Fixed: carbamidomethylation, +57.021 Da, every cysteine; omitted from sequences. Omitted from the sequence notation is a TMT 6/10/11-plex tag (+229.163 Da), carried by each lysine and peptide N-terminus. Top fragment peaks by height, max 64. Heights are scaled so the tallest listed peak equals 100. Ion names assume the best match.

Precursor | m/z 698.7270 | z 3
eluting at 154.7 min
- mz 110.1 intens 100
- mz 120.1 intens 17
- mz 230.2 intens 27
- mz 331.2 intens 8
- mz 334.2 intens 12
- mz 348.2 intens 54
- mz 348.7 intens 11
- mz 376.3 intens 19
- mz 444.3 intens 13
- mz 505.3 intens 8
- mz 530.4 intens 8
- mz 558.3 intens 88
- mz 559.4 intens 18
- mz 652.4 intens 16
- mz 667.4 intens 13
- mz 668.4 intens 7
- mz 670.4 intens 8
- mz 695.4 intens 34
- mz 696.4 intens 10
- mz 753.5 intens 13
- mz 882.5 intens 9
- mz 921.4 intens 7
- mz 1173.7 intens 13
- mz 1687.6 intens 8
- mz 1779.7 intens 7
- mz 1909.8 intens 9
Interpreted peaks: y1 376.3; y2 505.3; y3 652.4; y4 753.5; y5 882.5; y8 1173.7; b1 331.2; b2 444.3; b3 558.3; b4 695.4; b4²⁺ 348.2; b6 921.4; a3 530.4; a4 667.4; immonium H 110.1; immonium F 120.1; b3 M+1 559.4; b4 M+1 696.4
Possible identities: {"TLNHLISGFETFEK": "confident, 99%"}
Chemical formula: C91[13C]8H154N20[15N]2O27
Monoisotopic mass: 2093.1563 Da
Mass error: +1.4 ppm
Backbone bonds with an ion: 10 of 13
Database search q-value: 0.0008
Protein: Endoribonuclease Dicer (Dicer1, Q8R418)
Neutral mass: 2093.159 Da
Stretches of unproven order: S7-F9

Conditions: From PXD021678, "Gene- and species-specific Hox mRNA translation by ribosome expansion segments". Species sampled: Mus musculus. Sample details: strain: FVB; material: embryo lysate; time: embryonic day 11.5; extract: 4xS1m aptamer RNA pulldown, RNase A eluate. Proteolysis was carried out with trypsin. Fragmentation was carried out by HCD, with LTQ Orbitrap Elite as the instrument. Fragments were measured at unit resolution, so match them within 0.5 m/z.